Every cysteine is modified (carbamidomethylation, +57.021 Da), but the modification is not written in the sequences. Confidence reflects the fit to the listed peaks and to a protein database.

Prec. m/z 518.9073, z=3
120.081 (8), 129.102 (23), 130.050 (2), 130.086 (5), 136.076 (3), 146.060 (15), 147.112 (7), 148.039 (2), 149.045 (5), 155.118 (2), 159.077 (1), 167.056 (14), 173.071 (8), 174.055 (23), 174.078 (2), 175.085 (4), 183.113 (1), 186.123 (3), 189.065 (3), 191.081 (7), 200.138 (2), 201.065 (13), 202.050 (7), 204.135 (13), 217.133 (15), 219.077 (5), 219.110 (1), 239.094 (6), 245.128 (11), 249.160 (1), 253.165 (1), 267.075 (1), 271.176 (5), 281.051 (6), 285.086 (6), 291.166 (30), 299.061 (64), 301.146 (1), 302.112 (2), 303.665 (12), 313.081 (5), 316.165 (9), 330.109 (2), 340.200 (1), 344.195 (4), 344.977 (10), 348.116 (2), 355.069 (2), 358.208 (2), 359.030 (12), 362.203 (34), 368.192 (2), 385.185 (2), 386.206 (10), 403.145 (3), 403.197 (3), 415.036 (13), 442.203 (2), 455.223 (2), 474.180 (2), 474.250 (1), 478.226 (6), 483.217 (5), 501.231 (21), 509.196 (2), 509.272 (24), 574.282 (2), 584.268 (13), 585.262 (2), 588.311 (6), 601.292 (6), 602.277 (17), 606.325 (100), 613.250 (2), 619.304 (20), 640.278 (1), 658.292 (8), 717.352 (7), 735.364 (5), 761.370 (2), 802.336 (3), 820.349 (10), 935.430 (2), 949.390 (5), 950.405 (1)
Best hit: KAADDTW[Dioxidation]EPFASGK
Confidence: highly likely
Calculated mass: 1553.6998 Da; Bonds covered: 12 of 13; Taxon: Homo sapiens; Precursor neutral mass: 1553.700 Da
Ions assigned: y6 (606.325), y4 (362.203), y3 (291.166), y5 (509.272), y1-H2O (129.102), b5 (501.231), b6 (602.277), int PF-CO (217.133), b6-H2O (584.268), y2 (204.135), y6++ (303.665), int PF (245.128), b7 (820.349), b4 (386.206), int PFA (316.165), immonium F (120.081), y7-H2O (717.352), y1 (147.112), y6-H2O (588.311), y1-NH3 (130.086), b8 (949.390), y7 (735.364), b3 (271.176), b5-H2O (483.217), y4-H2O (344.195), y2-H2O (186.123), int PFAS (403.197), b7-H2O (802.336), int ADDT (403.145), int W[Dioxidation]E-H2O (330.109), y8-H2O (935.430), int W[Dioxidation]E (348.116), a6 (574.282), b2 (200.138), a4 (358.208), y7++ (368.192), y10++ (585.262), b3-H2O (253.165), int AS (159.077), b2-NH3 (183.113)

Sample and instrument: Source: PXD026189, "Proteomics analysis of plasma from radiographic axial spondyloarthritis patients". The biological source of the sample is Homo sapiens. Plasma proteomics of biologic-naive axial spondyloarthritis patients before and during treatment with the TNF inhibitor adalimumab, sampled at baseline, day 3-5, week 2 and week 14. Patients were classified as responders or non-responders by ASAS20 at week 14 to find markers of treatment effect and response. Recorded for this sample: material: depleted plasma; treatment: adalimumab; clinical group: axial spondyloarthritis, responder. Protein digestion was performed with trypsin. Acquisition was done on Q Exactive HF.